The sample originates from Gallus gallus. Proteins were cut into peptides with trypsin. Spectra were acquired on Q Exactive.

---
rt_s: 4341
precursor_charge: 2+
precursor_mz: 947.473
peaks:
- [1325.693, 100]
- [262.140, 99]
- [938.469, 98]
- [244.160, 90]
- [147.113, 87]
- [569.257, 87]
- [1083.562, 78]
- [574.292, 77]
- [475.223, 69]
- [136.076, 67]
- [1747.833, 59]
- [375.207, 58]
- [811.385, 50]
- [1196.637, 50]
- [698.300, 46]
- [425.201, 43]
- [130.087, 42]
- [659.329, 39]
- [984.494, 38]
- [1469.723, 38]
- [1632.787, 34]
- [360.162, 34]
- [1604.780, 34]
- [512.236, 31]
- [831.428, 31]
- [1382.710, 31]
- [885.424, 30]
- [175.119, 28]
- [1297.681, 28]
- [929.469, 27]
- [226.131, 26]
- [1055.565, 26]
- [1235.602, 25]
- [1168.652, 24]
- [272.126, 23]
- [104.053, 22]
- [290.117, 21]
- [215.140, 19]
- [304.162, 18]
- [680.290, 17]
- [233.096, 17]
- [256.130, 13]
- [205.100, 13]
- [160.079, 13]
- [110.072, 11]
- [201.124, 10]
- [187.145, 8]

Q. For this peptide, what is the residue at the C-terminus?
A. Lysine (K).

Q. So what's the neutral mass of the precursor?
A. 1892.931 Da, which is the difference m/z − 1.00728 multiplied by 2.

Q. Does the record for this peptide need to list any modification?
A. The answer is no.

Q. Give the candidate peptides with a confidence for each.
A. MTGVGGRPEVVLEGSYDK
Conf.: confident, 99%

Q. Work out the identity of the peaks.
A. y1 (147.113), y2 (262.140), y3 (425.201), y4 (512.236), y5 (569.257), y6 (698.300), y7 (811.385), y16²⁺ (831.428), b2 (233.096), b3 (290.117), b7 (659.329), b9 (885.424), b10 (984.494), b11 (1083.562), b12 (1196.637), b13 (1325.693), b14 (1382.710), b17 (1747.833), y1-NH3 (130.087), y6-H2O (680.290), a2 (205.100), a11 (1055.565), a12 (1168.652), precursor-H2O²⁺ (938.469), M immonium (104.053), Y immonium (136.076)

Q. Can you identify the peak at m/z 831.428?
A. m/z 831.428 represents y16²⁺, namely the last 16 residues (GVGGRPEVVLEGSYDK), charge 2+.

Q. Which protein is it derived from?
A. Lipase maturation factor 2 (LMF2, Q5ZKZ9), residues 452 to 469.

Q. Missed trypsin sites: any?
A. No missed sites.